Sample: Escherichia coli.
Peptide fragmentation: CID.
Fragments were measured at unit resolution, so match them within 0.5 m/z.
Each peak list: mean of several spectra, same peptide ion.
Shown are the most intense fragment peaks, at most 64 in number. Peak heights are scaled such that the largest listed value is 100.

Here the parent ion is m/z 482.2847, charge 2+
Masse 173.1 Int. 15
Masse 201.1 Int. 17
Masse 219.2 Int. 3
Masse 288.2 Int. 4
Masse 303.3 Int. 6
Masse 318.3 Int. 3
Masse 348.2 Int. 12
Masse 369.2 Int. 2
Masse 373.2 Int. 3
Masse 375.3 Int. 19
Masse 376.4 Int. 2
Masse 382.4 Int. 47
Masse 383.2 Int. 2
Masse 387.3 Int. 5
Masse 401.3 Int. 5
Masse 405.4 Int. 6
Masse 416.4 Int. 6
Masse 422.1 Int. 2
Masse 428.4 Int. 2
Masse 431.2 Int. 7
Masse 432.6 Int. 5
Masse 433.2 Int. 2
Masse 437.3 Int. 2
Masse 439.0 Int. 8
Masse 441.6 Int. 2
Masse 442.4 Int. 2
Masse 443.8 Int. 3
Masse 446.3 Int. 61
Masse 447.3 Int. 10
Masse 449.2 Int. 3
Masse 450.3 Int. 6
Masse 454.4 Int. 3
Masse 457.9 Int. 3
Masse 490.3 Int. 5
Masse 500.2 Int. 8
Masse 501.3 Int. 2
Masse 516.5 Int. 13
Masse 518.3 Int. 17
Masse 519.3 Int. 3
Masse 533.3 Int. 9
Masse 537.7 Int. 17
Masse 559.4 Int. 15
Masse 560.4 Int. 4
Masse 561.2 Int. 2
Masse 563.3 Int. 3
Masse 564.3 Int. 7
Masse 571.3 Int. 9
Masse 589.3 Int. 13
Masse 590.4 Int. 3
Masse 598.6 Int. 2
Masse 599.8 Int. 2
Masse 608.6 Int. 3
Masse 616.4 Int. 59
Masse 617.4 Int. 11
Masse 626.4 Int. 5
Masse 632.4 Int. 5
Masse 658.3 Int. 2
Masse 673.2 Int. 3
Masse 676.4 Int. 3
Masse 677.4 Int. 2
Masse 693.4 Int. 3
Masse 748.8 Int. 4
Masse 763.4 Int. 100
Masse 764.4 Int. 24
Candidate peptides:
1. SLFGLASLR, probability 0.99
Modifications: none
Calculated monoisotopic mass: 962.5549 Da
Bond coverage: 6 of 8
Source protein: Cyclic di-GMP binding protein BcsE (bcsE, P37657)
Residues: 167-175
Protein's organism: Escherichia coli
Explained peaks: 763.4 [y7] | 446.3 [y4] | 616.4 [y6] | 382.4 [y7²⁺] | 764.4 [y7 13C] | 375.3 [y3] | 518.3 [b5] | 201.1 [b2] | 173.1 [a2] | 559.4 [y5] | 589.3 [b6] | 348.2 [b3] | 617.4 [y6 13C] | 447.3 [y4 13C] | 571.3 [b6-H2O] | 387.3 [b4-H2O] | 288.2 [y2] | 560.4 [y5 13C] | 676.4 [b7] | 590.4 [b6 13C] | 519.3 [b5 13C] | 376.4 [y3 13C] | 658.3 [b7-H2O]